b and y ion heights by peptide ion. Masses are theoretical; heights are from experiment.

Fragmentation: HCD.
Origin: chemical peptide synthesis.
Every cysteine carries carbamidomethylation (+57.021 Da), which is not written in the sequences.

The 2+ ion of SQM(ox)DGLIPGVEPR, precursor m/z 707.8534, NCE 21
1) 175.119|3 "y1+"
2) 216.098|64 "b2+"
3) 272.172|62 "y2+"
4) 327.682|1 "y6++"
5) 363.133|32 "b3+"
6) 401.214|85 "y3+"
7) 478.160|38 "b4+"
8) 500.283|4 "y4+"
9) 535.182|14 "b5+"
10) 557.304|22 "y5+"
11) 600.308|77 "y11++"
12) 648.266|138 "b6+"
13) 654.357|999 "y6+"
14) 664.337|9 "y12++"
15) 761.350|346 "b7+"
16) 767.441|141 "y7+"
17) 858.403|6 "b8+"
18) 880.525|16 "y8+"
19) 915.424|2 "b9+"
20) 937.547|33 "y9+"
21) 1014.492|36 "b10+"
22) 1052.573|39 "y10+"
23) 1143.535|15 "b11+"
24) 1199.609|37 "y11+"

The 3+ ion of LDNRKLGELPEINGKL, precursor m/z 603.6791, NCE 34
1) 132.102|538 "y1+"
2) 159.113|23 "y3++"
3) 229.118|204 "b2+"
4) 260.197|279 "y2+"
5) 317.218|232 "y3+"
6) 370.724|202 "b6++"
7) 385.724|824 "y7++"
8) 399.235|144 "b7++"
9) 431.261|355 "y4+"
10) 442.266|33 "y8++"
11) 463.756|460 "b8++"
12) 499.262|155 "b4+"
13) 520.298|619 "b9++"
14) 544.345|314 "y5+"
15) 568.825|175 "b10++"
16) 627.357|248 "b5+"
17) 633.346|645 "b11++"
18) 673.388|212 "y6+"
19) 689.888|132 "b12++"
20) 740.441|156 "b6+"
21) 746.910|90 "b13++"
22) 770.441|999 "y7+"
23) 775.420|130 "b14++"
24) 797.463|117 "b7+"
25) 839.468|44 "b15++"
26) 848.473|110 "y15++"
27) 883.525|58 "y8+"
28) 926.505|831 "b8+"
29) 1039.589|420 "b9+"
30) 1069.589|52 "y10+"
31) 1265.685|78 "b11+"

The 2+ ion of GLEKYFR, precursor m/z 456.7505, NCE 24
1) 171.113|704 "b2+"
2) 175.119|154 "y1+"
3) 300.155|102 "b3+"
4) 307.176|165 "y4++"
5) 322.187|209 "y2+"
6) 371.698|571 "y5++"
7) 428.240|295 "y6++"
8) 485.251|970 "y3+"
9) 591.314|71 "b5+"
10) 613.346|878 "y4+"
11) 738.382|39 "b6+"
12) 742.388|999 "y5+"

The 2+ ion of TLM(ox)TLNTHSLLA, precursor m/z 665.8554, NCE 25
1) 203.139|800 "y2+"
2) 215.139|704 "b2+"
3) 316.223|26 "y3+"
4) 362.174|325 "b3+"
5) 403.255|33 "y4+"
6) 463.222|173 "b4+"
7) 464.731|30 "b8++"
8) 508.247|303 "b9++"
9) 540.314|121 "y5+"
10) 558.790|806 "y10++"
11) 564.790|992 "b10++"
12) 576.306|140 "b5+"
13) 615.332|148 "y11++"
14) 621.332|953 "b11++"
15) 641.362|160 "y6+"
16) 690.349|49 "b6+"
17) 755.405|540 "y7+"
18) 791.397|33 "b7+"
19) 868.489|318 "y8+"
20) 928.456|67 "b8+"
21) 969.536|801 "y9+"
22) 1015.488|131 "b9+"
23) 1116.572|967 "y10+"
24) 1128.572|999 "b10+"
25) 1229.656|11 "y11+"
26) 1241.656|26 "b11+"

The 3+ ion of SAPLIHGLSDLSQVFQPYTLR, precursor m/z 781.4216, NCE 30
1) 159.076|47 "b2+"
2) 175.119|60 "y1+"
3) 256.129|20 "b3+"
4) 288.203|32 "y2+"
5) 325.187|119 "y5++"
6) 369.213|26 "b4+"
7) 389.251|53 "y3+"
8) 462.751|12 "y7++"
9) 482.297|16 "b5+"
10) 496.264|40 "b10++"
11) 552.314|66 "y4+"
12) 552.806|74 "b11++"
13) 576.314|16 "y9++"
14) 596.322|57 "b12++"
15) 619.356|39 "b6+"
16) 649.367|999 "y5+"
17) 660.351|95 "b13++"
18) 676.372|18 "y11++"
19) 676.378|18 "b7+"
20) 709.886|73 "b14++"
21) 777.425|324 "y6+"
22) 789.462|64 "b8+"
23) 876.494|39 "b9+"
24) 924.494|824 "y7+"
25) 991.521|145 "b10+"
26) 1023.562|234 "y8+"
27) 1092.594|33 "y19++"
28) 1104.605|135 "b11+"
29) 1151.621|55 "y9+"
30) 1191.637|87 "b12+"
31) 1238.653|40 "y10+"
32) 1319.695|116 "b13+"
33) 1418.764|74 "b14+"
34) 1565.832|29 "b15+"

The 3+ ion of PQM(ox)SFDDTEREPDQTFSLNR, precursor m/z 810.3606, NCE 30
1) 175.119|143 "y1+"
2) 226.119|999 "b2+"
3) 289.162|29 "y2+"
4) 373.154|220 "b3+"
5) 460.186|33 "b4+"
6) 489.278|97 "y4+"
7) 539.270|93 "y9++"
8) 636.346|97 "y5+"
9) 676.775|37 "b11++"
10) 681.842|199 "y11++"
11) 722.281|68 "b6+"
12) 725.301|39 "b12++"
13) 737.394|78 "y6+"
14) 746.363|73 "y12++"
15) 782.815|77 "b13++"
16) 796.887|494 "y13++"
17) 837.308|40 "b7+"
18) 854.400|437 "y14++"
19) 865.453|405 "y7+"
20) 911.914|390 "y15++"
21) 980.480|32 "y8+"
22) 985.448|293 "y16++"
23) 1028.964|754 "y17++"
24) 1077.532|175 "y9+"
25) 1102.482|601 "y18++"
26) 1166.511|109 "y19++"
27) 1206.575|70 "y10+"

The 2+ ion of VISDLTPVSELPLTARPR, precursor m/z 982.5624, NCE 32
1) 175.119|211 "y1+"
2) 213.160|103 "b2+"
3) 272.172|136 "y2+"
4) 300.192|32 "b3+"
5) 415.219|196 "b4+"
6) 428.273|28 "y3+"
7) 528.303|87 "b5+"
8) 570.330|36 "y10++"
9) 629.350|89 "b6+"
10) 668.391|539 "y12++"
11) 718.915|158 "y13++"
12) 775.457|999 "y14++"
13) 810.494|161 "y7+"
14) 832.970|78 "y15++"
15) 876.486|127 "y16++"
16) 923.578|127 "y8+"
17) 1139.653|66 "y10+"
18) 1238.722|38 "y11+"
19) 1335.774|390 "y12+"
20) 1436.822|52 "y13+"
21) 1692.953|44 "b16+"

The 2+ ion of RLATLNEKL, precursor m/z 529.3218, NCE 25
1) 132.102|45 "y1+"
2) 260.197|205 "y2+"
3) 270.192|17 "b2+"
4) 335.206|20 "b6++"
5) 341.230|80 "b3+"
6) 389.239|40 "y3+"
7) 399.727|48 "b7++"
8) 442.277|91 "b4+"
9) 463.775|178 "b8++"
10) 503.282|22 "y4+"
11) 555.361|234 "b5+"
12) 616.366|10 "y5+"
13) 669.404|361 "b6+"
14) 717.414|16 "y6+"
15) 788.451|8 "y7+"
16) 798.447|999 "b7+"
17) 901.535|15 "y8+"
18) 926.542|76 "b8+"

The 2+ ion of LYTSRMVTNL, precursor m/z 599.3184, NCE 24
1) 132.102|58 "y1+"
2) 246.145|217 "y2+"
3) 277.155|335 "b2+"
4) 347.193|215 "y3+"
5) 378.202|50 "b3+"
6) 426.226|36 "b7++"
7) 461.245|22 "y8++"
8) 476.750|14 "b8++"
9) 533.771|172 "b9++"
10) 542.776|20 "y9++"
11) 577.301|56 "y5+"
12) 621.336|45 "b5+"
13) 733.403|22 "y6+"
14) 752.376|68 "b6+"
15) 820.435|144 "y7+"
16) 851.444|491 "b7+"
17) 921.482|999 "y8+"
18) 952.492|402 "b8+"
19) 1066.535|178 "b9+"
20) 1084.546|157 "y9+"